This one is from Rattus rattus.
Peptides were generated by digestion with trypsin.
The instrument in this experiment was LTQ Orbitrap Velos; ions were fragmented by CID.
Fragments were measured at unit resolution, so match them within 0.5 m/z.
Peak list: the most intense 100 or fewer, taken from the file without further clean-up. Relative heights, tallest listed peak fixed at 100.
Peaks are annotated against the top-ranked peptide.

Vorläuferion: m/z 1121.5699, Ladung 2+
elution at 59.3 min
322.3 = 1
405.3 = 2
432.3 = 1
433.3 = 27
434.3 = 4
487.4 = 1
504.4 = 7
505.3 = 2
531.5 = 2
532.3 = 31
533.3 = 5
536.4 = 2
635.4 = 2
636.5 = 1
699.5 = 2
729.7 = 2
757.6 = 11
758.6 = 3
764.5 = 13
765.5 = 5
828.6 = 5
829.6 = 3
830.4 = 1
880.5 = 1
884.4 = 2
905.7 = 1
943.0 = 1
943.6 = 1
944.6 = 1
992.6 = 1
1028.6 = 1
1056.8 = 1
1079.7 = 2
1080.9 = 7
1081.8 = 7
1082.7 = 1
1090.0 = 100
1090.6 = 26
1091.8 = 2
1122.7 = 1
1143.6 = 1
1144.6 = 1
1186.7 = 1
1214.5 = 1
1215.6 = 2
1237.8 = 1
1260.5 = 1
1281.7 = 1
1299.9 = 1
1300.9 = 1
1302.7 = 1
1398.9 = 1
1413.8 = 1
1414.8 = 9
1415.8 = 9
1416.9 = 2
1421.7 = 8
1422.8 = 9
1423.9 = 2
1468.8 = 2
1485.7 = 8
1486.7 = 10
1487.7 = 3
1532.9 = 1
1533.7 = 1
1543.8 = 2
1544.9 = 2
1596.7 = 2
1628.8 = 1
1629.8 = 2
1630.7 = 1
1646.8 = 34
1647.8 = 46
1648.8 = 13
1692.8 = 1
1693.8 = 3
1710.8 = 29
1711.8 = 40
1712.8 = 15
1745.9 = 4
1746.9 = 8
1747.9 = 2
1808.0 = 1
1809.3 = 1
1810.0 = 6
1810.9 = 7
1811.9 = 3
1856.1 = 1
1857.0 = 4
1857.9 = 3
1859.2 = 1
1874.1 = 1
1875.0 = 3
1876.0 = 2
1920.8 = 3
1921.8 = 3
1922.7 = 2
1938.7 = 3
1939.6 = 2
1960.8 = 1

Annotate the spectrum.
- 433.3: b1
- 434.3: b1 13C
- 504.4: a2
- 532.3: b2
- 533.3: b2 13C
- 757.6: b4
- 758.6: b4 13C
- 828.6: y6
- 829.6: y6 13C
- 1186.7: b9
- 1414.8: b11
- 1415.8: b11 13C
- 1485.7: y13
- 1693.8: y15-17
- 1710.8: y15
- 1808.0: b14
- 1810.0: y16
- 1810.9: y16 13C

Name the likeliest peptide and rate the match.
[iTRAQ8plex]-QVPQPSSASLDEYTLM[Oxidation]R
Match confidence: confident

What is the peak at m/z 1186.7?
The peak at m/z 1186.7 comes from b9, that is, the first 9 residues (QVPQPSSAS), charge 1+.